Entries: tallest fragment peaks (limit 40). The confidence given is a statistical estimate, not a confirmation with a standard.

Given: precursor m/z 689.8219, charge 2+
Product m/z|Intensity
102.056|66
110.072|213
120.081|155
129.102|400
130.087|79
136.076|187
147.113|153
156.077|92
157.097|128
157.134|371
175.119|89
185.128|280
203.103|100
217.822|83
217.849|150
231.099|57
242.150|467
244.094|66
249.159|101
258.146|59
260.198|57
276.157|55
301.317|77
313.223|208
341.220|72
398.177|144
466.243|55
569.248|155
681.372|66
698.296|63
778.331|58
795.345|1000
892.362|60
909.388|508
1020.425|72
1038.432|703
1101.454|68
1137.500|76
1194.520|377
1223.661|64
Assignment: ALGVENPECYQR, 99%
Chemical formula: C58H91N17O20S
Calculated monoisotopic mass: 1377.6347 Da
Precursor error: -4.0 ppm
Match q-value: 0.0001
Residues whose order the peaks leave open: A1-L2, Y10-Q11
Ion assignments: 102.056 [Imm-E], 129.102 [internal-GV-CO], 136.076 [Imm-Y], 157.097 [internal-GV], 157.134 [a(2)], 175.119 [y(1)], 185.128 [b(2)], 242.150 [b(3)], 244.094 [internal-EN], 313.223 [a(4)], 341.220 [b(4)], 398.177 [y(6) 2+], 466.243 [y(3)], 569.248 [y(4)], 698.296 [y(5)], 795.345 [y(6)], 892.362 [y(7)-NH3], 909.388 [y(7)], 1020.425 [y(8)-H2O], 1038.432 [y(8)], 1137.500 [y(9)], 1194.520 [y(10)]

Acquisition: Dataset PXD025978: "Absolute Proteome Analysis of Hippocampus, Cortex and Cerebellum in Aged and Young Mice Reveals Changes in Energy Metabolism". organism=Mus musculus. Experimental condition: strain: C57BL/10J; extract: SDS lysate, MED FASP LysC and trypsin digest. Cleavage enzyme: trypsin. For these measurements the instrument was Q Exactive HF and fragmentation was done by HCD.